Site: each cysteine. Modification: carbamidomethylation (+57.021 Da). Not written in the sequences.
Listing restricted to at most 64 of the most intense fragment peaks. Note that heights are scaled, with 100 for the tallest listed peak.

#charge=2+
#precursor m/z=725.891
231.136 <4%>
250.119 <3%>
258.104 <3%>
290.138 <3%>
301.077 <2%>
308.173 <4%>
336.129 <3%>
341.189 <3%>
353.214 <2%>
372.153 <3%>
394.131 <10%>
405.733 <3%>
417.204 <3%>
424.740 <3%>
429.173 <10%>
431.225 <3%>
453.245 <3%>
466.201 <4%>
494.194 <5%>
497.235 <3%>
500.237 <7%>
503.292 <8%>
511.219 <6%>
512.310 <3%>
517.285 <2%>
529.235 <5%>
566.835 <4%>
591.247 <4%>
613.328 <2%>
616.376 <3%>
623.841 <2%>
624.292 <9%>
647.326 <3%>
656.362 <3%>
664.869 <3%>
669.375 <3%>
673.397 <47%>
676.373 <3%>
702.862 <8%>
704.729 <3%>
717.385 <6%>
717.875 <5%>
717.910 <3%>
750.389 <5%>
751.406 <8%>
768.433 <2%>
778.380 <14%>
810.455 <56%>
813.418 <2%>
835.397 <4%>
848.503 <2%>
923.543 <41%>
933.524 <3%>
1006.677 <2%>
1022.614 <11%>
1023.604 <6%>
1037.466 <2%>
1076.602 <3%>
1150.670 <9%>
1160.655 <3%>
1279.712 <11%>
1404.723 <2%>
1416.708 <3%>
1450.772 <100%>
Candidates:
#1 GNEQVLHGLLNTR	almost certain, 99%
Chemical formula: C61H103N21O20
Theoretical neutral mass: 1449.7688 Da
Share of listed intensity explained: 70%
Bonds covered: 8 of 12
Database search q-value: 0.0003
Species: Mus musculus
Neutral mass: 1449.767 Da
Identified fragments:
308.17 → internal LHG
372.15 → internal NEQ
405.73 → y7++
429.17 → b4
503.29 → y4
511.22 → b5-NH3
566.84 → y10-H2O++
616.38 → y5
624.29 → b6-NH3
673.40 → y6
717.39 → parent-NH3++
750.39 → a7
778.38 → b7
810.46 → y7
835.40 → b8
923.54 → y8
1022.61 → y9
1150.67 → y10
1279.71 → y11
1450.77 → parent

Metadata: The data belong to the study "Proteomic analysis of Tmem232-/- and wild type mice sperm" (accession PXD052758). The material is from Mus musculus. Recorded for this sample: material: sperm from caudal epididymis; time: 8 weeks old; multiplexed genotypes: Tmem232 knockout and wild type. Proteolysis: trypsin. What were the spectra measured on? timsTOF Pro. Peaks come from MaxQuant's processed lists, in which most multiply charged fragments are given as 1+.